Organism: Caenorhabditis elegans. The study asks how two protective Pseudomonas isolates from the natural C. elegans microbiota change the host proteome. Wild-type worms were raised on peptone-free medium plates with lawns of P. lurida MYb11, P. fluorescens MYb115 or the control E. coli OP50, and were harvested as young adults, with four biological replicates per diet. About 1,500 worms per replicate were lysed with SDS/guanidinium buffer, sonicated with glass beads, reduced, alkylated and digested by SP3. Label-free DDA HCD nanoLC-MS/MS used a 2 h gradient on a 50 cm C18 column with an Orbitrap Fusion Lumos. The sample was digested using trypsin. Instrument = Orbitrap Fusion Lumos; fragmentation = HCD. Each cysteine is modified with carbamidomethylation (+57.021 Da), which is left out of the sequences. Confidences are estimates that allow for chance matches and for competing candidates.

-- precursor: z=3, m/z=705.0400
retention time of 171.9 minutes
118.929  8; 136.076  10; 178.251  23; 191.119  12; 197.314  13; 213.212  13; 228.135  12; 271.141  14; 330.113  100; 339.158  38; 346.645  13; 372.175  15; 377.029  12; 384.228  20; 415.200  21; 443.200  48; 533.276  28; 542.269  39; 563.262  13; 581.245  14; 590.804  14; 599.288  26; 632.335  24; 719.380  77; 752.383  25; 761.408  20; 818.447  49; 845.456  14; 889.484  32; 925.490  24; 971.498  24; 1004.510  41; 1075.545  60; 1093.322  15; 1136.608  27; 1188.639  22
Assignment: (-17.03)-QAM(+15.99)LVGVNLLADAVSVTMGPK
Estimated probability: 99%
Mass error: +1.1 ppm
Bonds covered: 12 of 20
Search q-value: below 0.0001
Protein: Chaperonin homolog Hsp-60, mitochondrial (hsp-60, P50140)
Protein positions: 29-49
Observed mass: 2112.098 Da
Matched peaks:
* 533.276 = y5
* 632.335 = y6
* 719.380 = y7
* 818.447 = y8
* 889.484 = y9
* 1004.510 = y10
* 1075.545 = y11
* 1188.639 = y12
* 330.113 = b3
* 443.200 = b4
* 542.269 = b5
* 599.288 = b6
* 925.490 = b9
* 415.200 = y4-NH3
* 228.135 = NL internal
* 271.141 = GVN internal
* 384.228 = GVNL internal